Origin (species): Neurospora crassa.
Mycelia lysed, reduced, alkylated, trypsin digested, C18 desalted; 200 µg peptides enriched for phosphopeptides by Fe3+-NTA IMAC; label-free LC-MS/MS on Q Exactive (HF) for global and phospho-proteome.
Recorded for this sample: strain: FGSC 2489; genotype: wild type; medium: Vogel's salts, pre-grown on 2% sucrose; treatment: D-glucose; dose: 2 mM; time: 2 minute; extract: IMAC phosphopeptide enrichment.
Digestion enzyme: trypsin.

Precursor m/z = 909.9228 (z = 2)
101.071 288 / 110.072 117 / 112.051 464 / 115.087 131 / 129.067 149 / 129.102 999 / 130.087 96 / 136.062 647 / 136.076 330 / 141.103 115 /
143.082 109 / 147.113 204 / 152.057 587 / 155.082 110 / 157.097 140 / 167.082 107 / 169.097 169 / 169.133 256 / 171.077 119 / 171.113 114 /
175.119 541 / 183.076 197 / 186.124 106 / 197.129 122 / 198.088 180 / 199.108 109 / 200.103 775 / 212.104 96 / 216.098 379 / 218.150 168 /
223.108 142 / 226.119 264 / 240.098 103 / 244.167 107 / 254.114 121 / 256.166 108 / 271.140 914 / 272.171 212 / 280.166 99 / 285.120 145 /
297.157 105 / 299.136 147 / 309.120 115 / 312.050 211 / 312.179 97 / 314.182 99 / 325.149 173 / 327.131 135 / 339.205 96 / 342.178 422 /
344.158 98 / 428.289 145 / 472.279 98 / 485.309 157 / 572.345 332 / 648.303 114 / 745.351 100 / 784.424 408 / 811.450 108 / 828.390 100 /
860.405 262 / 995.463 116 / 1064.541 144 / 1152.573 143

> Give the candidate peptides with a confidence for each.
1. AQAAINGANGS(ph)PDSGPLAK - 99%

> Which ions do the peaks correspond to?
129.10 y1-H2O; 271.14 b3; 200.10 b2; 342.18 b4; 784.42 y8; 572.35 y6; 101.07 Imm-Q; 147.11 y1; 183.08 b2-NH3; 325.15 b4-NH3; 218.15 y2; 485.31 y5; 428.29 y4; 1152.57 y13-H3PO4; 254.11 b3-NH3; 256.17 int(AAI); 314.18 a4; 130.09 y1-NH3; 339.21 int(GPLA)